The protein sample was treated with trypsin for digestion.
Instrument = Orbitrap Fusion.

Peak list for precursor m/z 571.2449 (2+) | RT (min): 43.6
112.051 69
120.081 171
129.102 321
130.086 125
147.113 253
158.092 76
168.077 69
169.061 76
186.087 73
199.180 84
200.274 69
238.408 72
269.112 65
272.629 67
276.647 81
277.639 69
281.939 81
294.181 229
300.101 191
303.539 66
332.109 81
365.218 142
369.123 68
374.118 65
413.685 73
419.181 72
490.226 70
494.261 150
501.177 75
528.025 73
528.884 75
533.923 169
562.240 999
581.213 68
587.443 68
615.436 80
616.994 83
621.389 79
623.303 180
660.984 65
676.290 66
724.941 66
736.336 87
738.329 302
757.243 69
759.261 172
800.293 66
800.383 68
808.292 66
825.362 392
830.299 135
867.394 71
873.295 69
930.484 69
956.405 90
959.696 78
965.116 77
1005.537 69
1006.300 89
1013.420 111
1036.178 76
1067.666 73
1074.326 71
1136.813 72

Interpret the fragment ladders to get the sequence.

Precursor neutral mass is 1140.475 Da (m/z 571.2449, charge state 2+).

y ladder (C-terminus first), start = water + proton (19.018):
y1 147.113: +128.095 = K
y2 294.181: +147.068 = F
y3 365.218: +71.037 = A
y4 494.261: +129.043 = E
y5 623.303: +129.042 = E
y6 738.329: +115.026 = D
y7 825.362: +87.033 = S
y8 956.405: +131.043 = M
y9 1013.420: +57.015 = G
Delta mass, final y ion to intact peptide (MH+): 128.06 = Q

So the match is QGMSDEEAFK, and its mass works out to 1140.476 Da.

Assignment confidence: 99%
Marked peaks: y1 +K = 147.11, y2 +F = 294.18, y3 +A = 365.22, y4 +E = 494.26, y5 +E = 623.30, y6 +D = 738.33, y7 +S = 825.36, y8 +M = 956.41, y9 +G = 1013.42, b2 +QG = 186.09, y1-H2O = 129.10, y1-NH3 = 130.09, b2-H2O = 168.08, b2-NH3 = 169.06, b3-NH3 = 300.10, b5-H2O = 501.18, b7-H2O = 759.26, b8-H2O = 830.30, a2 = 158.09, precursor-H2O 2+ = 562.24, SDE internal = 332.11, DEE internal = 374.12, imm(F) = 120.08